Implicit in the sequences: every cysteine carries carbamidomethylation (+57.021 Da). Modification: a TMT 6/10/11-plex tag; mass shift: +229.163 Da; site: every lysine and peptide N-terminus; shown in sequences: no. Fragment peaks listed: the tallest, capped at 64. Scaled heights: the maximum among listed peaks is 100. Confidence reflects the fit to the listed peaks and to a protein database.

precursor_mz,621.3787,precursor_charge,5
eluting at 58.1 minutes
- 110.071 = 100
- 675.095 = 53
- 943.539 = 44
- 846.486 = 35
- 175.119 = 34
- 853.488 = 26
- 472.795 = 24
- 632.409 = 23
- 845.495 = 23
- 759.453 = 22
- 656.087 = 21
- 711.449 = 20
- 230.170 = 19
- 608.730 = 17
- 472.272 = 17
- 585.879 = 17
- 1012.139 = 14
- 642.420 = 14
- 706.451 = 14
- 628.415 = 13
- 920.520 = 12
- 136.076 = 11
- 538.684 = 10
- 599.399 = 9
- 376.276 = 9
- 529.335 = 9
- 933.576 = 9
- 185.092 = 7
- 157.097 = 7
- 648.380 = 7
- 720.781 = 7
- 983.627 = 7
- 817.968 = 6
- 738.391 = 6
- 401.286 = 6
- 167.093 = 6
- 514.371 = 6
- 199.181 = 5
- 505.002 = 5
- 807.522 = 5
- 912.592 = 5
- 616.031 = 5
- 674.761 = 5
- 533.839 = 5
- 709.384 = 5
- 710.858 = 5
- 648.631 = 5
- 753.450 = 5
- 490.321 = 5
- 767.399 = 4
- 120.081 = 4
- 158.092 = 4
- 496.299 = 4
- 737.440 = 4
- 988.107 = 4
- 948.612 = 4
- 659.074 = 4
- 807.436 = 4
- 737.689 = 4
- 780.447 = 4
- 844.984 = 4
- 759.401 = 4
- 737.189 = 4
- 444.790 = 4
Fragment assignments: 110.071 imm H, 157.097 internal PS-CO, 158.092 y1-NH3, 175.119 y1, 185.092 internal PS, 230.170 intact tag, 401.286 y3, 444.790 b4++, 472.272 y8++, 505.002 b8+++, 514.371 y4, 538.684 b9+++, 608.730 b11+++, 628.415 y5, 632.409 b12+++, 656.087 b13+++, 675.095 b14+++, 720.781 b15+++, 759.453 y6, 807.522 b9++, 846.486 y7, 912.592 b11++, 943.539 y8, 983.627 b13++, 1012.139 b14++
Top candidate: MGLKGPLKTPIAAGHPSMNLLLR
Match probability: 0.99
Modifications: only the fixed ones
Calculated monoisotopic mass: 3101.8542 Da
Error: +0.9 ppm
Explained intensity: 60%
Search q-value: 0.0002
From protein: Isocitrate dehydrogenase [NAD] subunit alpha, mitochondrial (Idh3a, Q9D6R2)
Organism: Mus musculus
Observed mass: 3101.857 Da

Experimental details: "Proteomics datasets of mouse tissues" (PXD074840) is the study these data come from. Species sampled: Mus musculus. Sample conditions: strain: C57BL/6N; sex: male and female mixed in TMT set. Proteolysis: trypsin. Instrument: Orbitrap Exploris 240, HCD.